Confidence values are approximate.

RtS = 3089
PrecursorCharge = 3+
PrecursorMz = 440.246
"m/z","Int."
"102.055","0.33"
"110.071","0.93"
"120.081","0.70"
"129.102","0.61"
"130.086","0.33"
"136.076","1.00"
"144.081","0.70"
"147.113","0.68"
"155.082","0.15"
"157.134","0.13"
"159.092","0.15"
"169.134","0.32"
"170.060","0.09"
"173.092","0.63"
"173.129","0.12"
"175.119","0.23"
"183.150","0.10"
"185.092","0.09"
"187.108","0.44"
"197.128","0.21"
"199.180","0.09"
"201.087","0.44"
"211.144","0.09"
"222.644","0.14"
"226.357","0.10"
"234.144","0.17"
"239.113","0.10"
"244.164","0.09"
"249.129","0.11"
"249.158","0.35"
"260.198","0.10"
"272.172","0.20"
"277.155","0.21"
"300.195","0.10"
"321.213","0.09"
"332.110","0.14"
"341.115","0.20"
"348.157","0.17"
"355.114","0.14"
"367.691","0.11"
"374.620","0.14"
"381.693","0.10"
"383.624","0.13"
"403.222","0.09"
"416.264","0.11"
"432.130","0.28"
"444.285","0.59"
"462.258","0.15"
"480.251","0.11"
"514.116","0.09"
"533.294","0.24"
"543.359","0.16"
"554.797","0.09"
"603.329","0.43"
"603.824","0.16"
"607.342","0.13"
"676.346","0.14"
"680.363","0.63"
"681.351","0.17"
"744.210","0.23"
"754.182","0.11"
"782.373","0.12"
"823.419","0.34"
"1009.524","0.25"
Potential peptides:
- LPVK[Carboxymethyl]SEYPSIK | 75%
- something else | 25%
Fragment ions: 147.113 = y1; 260.198 = y2; 444.285 = y4; 222.644 = y4^2+; 607.342 = y5; 823.419 = y7; 1009.524 = y8; 554.797 = y9^2+; 603.329 = y10^2+; 211.144 = b2; 129.102 = y1-H2O; 130.086 = y1-NH3; 183.150 = a2; 348.157 = internal YPS; 102.055 = imm(E); 136.076 = imm(Y)

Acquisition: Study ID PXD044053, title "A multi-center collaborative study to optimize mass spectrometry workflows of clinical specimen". The sample is from Homo sapiens. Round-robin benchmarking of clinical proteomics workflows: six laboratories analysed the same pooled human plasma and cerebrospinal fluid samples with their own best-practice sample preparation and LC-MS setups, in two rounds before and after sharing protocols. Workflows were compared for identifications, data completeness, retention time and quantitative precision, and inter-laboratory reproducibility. The digesting enzyme was trypsin. Fragmentation mode: HCD.